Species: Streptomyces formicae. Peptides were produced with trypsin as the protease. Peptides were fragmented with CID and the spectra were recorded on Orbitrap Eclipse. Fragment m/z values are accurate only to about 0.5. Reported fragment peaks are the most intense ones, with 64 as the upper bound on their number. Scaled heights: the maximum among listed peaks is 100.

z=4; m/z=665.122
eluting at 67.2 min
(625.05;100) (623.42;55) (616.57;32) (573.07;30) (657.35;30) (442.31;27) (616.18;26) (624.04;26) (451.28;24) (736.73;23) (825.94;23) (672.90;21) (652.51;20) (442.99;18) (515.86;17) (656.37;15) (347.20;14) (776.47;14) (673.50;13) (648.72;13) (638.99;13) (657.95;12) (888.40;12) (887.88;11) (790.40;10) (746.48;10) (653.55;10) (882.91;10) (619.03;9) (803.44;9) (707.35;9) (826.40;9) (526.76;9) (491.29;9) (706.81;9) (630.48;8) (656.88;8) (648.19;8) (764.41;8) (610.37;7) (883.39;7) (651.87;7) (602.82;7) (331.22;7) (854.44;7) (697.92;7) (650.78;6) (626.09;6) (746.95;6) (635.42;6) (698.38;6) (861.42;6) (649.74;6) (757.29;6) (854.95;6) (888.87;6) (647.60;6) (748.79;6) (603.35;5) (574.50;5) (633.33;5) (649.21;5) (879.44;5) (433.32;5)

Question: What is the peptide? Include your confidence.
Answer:
1. (+304.21)-EGTATSNSNFVTNFK(+304.21)K(+304.21) (99%)

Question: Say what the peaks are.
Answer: y5^2+ = 623.42, y4^2+ = 573.07, b10^2+ = 657.35, y1 = 451.28, y3^2+ = 515.86, b14^2+ = 887.88, b5-18 or y7^2+ = 746.48, y8^2+ = 803.44, b8^2+ = 526.76, b2 = 491.29, b11^2+ = 706.81, b5 = 764.41

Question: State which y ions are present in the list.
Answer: y1, y3, y4, y5 and y8.

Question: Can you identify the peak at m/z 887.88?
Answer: Assignment for m/z 887.88: b14^2+, i.e. the first 14 residues (EGTATSNSNFVTNF), charge 2+.

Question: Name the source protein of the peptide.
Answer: Oligopeptide ABC transporter, periplasmic oligopeptide-binding protein OppA (KY5_5861c, A0A291QGP2), residues 155 to 170.

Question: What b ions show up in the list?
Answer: b2, b5, b8, b10, b11 and b14.